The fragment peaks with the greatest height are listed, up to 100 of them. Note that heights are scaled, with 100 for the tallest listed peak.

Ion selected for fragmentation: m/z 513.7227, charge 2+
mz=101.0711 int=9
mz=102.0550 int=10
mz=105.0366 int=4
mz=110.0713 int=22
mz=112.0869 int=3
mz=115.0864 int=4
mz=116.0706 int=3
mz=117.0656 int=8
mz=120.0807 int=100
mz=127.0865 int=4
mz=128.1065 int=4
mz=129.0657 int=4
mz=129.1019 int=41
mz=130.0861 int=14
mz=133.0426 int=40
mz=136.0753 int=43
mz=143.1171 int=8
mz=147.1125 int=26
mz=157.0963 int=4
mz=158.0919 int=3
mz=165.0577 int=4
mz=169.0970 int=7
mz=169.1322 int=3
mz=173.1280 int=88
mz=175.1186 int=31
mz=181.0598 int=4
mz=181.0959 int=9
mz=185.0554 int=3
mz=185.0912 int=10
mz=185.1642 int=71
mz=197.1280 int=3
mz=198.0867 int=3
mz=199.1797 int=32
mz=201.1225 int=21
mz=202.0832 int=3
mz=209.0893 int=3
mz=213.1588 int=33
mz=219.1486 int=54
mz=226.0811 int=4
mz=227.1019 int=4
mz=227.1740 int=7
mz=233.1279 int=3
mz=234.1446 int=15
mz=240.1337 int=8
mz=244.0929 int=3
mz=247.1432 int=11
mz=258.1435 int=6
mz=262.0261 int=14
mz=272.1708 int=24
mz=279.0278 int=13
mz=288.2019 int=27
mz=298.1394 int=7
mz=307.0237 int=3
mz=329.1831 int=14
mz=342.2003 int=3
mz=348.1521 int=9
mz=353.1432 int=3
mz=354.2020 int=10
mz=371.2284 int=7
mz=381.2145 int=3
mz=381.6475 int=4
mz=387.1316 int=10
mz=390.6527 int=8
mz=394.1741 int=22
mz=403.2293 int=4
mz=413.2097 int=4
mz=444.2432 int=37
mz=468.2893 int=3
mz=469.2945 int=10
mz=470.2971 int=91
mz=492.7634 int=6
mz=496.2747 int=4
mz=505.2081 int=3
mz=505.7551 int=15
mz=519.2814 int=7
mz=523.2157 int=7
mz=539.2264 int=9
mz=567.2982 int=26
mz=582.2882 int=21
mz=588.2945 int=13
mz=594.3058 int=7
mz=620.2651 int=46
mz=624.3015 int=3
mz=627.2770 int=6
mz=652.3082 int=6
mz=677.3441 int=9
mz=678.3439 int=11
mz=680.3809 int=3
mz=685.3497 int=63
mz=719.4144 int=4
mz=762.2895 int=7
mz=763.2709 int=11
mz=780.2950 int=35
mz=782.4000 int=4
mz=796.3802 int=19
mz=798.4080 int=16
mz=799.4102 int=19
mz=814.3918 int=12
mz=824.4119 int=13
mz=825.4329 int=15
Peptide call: FVC(+57.02)PEC(+57.02)SK, very high, 99%
Modifications: carbamidomethylation on C3 and carbamidomethylation on C6
Theoretical neutral mass: 1025.4310 Da
Precursor mass error: -0.2 ppm
Explained intensity: 30%
Bond coverage: 6 of 7
Residues the ladder does not order: F1-V2
Assignments: 147.1125 [y1], 234.1446 [y2], 394.1741 [y3], 523.2157 [y4], 620.2651 [y5], 780.2950 [y6], 390.6527 [y6++], 247.1432 [b2], 129.1019 [y1-H2O], 130.0861 [y1-NH3], 762.2895 [y6-H2O], 763.2709 [y6-NH3], 381.6475 [y6-H2O++], 219.1486 [a2], 505.2081 [p-NH3++], 387.1316 [int. C(+57.02)PE], 102.0550 [immonium E], 120.0807 [immonium F], 133.0426 [immonium C(cam)]

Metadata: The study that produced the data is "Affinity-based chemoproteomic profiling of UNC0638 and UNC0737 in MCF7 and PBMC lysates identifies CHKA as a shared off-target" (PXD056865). The biological source of the sample is Homo sapiens. Experimental condition: strain: peripheral blood mononuclear cells; material: whole cell lysate; extract: affinity pull-down on immobilised UNC0965 (biotinylated UNC0638). The enzyme used for digestion was trypsin. The instrument was Q Exactive. These are deconvoluted peaks, so an ion of higher charge, the precursor included, can appear at its 1+ m/z.